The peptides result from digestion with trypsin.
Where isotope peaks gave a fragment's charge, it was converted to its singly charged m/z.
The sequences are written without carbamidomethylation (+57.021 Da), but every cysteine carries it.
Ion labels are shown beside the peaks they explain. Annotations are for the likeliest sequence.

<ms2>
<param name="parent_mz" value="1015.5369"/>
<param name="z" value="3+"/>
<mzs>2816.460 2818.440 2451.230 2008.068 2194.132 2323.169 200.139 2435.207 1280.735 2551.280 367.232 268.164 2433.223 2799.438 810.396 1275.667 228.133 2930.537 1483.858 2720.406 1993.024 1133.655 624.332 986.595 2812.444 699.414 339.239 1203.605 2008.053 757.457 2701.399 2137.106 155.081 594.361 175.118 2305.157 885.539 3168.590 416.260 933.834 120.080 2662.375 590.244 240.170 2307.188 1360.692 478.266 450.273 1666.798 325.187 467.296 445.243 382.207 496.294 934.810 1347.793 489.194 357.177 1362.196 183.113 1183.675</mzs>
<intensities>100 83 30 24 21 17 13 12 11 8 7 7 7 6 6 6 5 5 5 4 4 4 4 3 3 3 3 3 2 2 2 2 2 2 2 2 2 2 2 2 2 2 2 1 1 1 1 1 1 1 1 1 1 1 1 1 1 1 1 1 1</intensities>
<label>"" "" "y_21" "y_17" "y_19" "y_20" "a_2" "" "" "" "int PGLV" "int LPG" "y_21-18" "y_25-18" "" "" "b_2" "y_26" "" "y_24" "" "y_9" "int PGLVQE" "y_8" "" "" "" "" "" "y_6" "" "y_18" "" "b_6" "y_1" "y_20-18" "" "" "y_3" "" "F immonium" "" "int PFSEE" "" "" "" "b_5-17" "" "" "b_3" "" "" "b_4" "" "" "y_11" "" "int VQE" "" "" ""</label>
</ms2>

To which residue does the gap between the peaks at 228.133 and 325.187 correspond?
Measured gap 97.054 versus residue mass 97.053: a match to proline (P).

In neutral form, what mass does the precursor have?
3043.589 Da. Working: subtract the proton mass 1.00728 from the m/z, then multiply by 3.

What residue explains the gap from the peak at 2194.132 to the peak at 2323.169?
The interval measures 129.037 and matches glutamate (E), residue mass 129.043.

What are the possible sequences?
NLPGLVQEGEPFSEEATLFTKELVLQR - confident, 99%

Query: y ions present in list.
y1, y3, y6, y8, y9, y11, y17, y18, y19, y20, y21, y24 and y26.